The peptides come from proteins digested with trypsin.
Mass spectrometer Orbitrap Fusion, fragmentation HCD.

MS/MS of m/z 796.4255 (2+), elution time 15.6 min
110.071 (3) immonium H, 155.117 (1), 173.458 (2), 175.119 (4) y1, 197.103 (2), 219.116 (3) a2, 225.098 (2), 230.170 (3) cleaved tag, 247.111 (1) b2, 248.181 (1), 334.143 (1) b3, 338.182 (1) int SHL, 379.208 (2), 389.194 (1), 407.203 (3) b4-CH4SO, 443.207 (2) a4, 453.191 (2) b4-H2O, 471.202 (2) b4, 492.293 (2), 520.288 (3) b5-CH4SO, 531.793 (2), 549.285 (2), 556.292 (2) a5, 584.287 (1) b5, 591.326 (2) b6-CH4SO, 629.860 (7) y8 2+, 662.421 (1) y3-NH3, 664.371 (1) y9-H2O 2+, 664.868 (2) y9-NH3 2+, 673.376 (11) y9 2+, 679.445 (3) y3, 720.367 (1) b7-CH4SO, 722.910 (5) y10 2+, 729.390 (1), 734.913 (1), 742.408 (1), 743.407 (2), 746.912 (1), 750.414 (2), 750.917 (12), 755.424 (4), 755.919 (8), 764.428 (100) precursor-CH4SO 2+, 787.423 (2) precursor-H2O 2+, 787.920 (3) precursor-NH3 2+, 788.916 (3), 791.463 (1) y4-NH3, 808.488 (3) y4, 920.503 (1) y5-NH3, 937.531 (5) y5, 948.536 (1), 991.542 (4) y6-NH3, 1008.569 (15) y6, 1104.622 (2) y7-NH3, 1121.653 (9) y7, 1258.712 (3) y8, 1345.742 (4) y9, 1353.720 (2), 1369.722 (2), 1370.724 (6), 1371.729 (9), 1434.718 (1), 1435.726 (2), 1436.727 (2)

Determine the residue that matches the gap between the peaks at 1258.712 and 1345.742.
Delta = 87.030; match: serine (S) (residue mass 87.032).

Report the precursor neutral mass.
1590.836 Da, from (m/z − 1.00728) × 2.

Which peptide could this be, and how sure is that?
M(ox)VSHLAEEFK(tmt)R
How sure: very strong

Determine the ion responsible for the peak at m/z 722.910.
At m/z 722.910: y10 2+, corresponding to the last 10 residues (VSHLAEEFKR), charge 2+.

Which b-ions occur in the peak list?
b2, b3, b4 and b5.